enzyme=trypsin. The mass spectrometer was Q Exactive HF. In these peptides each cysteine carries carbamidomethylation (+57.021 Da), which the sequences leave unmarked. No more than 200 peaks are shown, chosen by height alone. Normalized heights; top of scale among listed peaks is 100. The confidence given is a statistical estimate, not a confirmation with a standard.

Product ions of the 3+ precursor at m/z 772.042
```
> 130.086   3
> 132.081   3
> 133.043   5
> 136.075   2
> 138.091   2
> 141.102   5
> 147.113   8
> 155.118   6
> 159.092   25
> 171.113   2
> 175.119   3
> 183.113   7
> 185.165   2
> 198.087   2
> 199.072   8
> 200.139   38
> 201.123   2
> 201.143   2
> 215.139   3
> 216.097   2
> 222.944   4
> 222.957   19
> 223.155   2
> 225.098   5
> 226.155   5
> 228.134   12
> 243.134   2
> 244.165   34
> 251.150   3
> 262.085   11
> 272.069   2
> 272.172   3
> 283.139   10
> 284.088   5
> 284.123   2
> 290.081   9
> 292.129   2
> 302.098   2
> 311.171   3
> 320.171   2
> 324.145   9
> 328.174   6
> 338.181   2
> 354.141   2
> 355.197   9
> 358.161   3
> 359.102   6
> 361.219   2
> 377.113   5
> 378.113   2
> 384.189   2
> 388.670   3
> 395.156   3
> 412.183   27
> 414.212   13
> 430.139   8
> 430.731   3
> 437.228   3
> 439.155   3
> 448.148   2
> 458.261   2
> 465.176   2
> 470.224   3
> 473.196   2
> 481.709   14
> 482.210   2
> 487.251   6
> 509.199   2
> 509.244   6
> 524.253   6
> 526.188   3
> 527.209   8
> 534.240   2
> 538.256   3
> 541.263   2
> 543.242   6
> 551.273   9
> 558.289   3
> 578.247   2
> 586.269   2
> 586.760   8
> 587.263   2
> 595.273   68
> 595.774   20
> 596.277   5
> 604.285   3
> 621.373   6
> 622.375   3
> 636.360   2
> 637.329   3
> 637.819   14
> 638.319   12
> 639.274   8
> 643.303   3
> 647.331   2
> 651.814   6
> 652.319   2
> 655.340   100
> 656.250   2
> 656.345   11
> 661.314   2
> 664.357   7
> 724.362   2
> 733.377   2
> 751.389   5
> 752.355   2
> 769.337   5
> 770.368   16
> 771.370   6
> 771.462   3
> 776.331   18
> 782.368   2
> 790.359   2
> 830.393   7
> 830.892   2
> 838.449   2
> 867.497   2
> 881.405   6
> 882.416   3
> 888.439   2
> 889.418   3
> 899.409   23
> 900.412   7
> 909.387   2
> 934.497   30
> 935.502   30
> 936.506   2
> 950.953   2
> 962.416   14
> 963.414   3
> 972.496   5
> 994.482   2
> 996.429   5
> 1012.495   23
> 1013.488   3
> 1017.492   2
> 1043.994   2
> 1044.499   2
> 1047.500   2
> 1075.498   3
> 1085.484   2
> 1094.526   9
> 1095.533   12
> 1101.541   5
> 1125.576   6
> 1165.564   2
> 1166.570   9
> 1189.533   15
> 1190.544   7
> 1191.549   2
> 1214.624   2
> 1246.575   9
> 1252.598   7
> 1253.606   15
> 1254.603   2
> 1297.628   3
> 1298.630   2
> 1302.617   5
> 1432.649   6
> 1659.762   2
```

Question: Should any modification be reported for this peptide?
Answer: No, none.

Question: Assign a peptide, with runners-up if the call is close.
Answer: NLWHLSHEGDILEDPANEPK - very high, 99%

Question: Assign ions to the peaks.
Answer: 130.086 y1-NH3, 147.113 y1, 159.092 imm(W), 183.113 int(LS-H2O), 200.139 a2, 201.123 int(LS), 201.143 a2 iso1, 215.139 int(LE-CO), 223.155 int(HL-CO), 225.098 int(SH), 226.155 y2-H2O, 228.134 b2, 243.134 int(LE), 244.165 y2, 251.150 int(HL), 283.139 int(PAN), 284.088 int(EGD-H2O), 284.123 int(DPA), 302.098 int(EGD), 320.171 int(HLS-H2O), 324.145 int(WH), 328.174 y6++, 338.181 int(HLS), 354.141 int(SHE), 355.197 y3-H2O, 358.161 int(LED), 412.183 int(PANE), 414.212 b3, 437.228 int(LWH), 439.155 int(HEGD), 470.224 y4-NH3, 487.251 y4, 509.244 b8++, 534.240 b4-NH3, 541.263 y5-NH3, 551.273 b4, 558.289 y5, 586.269 b10-H2O++, 586.760 b10-NH3++, 587.263 b10-NH3++ iso1, 595.273 b10++, 595.774 b10++ iso1, 596.277 b10++ iso2, 636.360 a5, 637.329 y6-H2O, 643.303 b11-NH3++, 647.331 b5-NH3, 651.814 b11++, 652.319 b11++ iso1, 655.340 y6, 656.345 y6 iso1, 664.357 b5, 733.377 b6-H2O, 751.389 b6, 752.355 y7-H2O, 770.368 y7, 771.370 y7 iso1, 782.368 y14++, 830.393 b14++, 830.892 b14++ iso1, 881.405 y8-H2O, 882.416 y8-H2O iso1, 888.439 b7, 899.409 y8, 900.412 y8 iso1, 950.953 y17++, 994.482 y9-H2O, 1012.495 y9, 1017.492 b8, 1043.994 y18++, 1044.499 y18++ iso1, 1075.498 b19-H2O++, 1125.576 y10, 1189.533 b10, 1190.544 b10 iso1, 1191.549 b10 iso2, 1297.628 y12, 1298.630 y12 iso1, 1302.617 b11, 1659.762 b14
Probable second peptide in the scan: CESACPTDFLSVR, charge 2, m/z 771.34; its peaks: 175.119 y1, 290.081 b2, 361.219 y3, 377.113 b3, 448.148 b4, 621.373 y5, 934.497 y8, 1094.526 y9, 1165.564 y10, 1252.598 y11